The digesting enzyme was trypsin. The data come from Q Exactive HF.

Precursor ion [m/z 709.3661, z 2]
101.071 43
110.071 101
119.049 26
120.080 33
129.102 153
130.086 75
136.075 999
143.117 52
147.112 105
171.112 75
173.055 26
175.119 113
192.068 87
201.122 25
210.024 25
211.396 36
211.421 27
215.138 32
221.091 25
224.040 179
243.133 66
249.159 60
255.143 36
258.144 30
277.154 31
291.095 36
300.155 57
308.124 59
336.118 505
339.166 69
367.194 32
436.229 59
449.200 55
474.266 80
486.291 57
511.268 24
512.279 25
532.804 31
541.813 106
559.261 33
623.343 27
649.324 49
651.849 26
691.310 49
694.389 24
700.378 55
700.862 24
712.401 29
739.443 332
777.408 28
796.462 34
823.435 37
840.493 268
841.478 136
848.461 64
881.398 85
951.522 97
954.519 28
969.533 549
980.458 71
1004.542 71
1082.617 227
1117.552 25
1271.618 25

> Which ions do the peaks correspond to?
147.112 [y1]; 486.291 [y4]; 739.443 [y6]; 840.493 [y7]; 969.533 [y8]; 1082.617 [y9]; 541.813 [y9 2+]; 623.343 [y10 2+]; 651.849 [y11 2+]; 173.055 [b2]; 336.118 [b3]; 449.200 [b4]; 1271.618 [b11]; 129.102 [y1-H2O]; 130.086 [y1-NH3]; 258.144 [y2-H2O]; 951.522 [y8-H2O]; 532.804 [y9-H2O 2+]; 308.124 [a3]; 215.138 [internal IE-CO]; 221.091 [internal GY]; 243.133 [internal IE]; 249.159 [internal YI-CO]; 277.154 [internal YI]; 136.075 [Y immonium]

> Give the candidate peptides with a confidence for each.
DGYIETPRPLEK (high)
Likely also present: AVELGVAKPDVYR/2 at m/z 708.90, with 171.112 [b2]; 175.119 [y1]; 300.155 [b3]; 649.324 [y5]; 848.461 [y7]; 1004.542 [y9]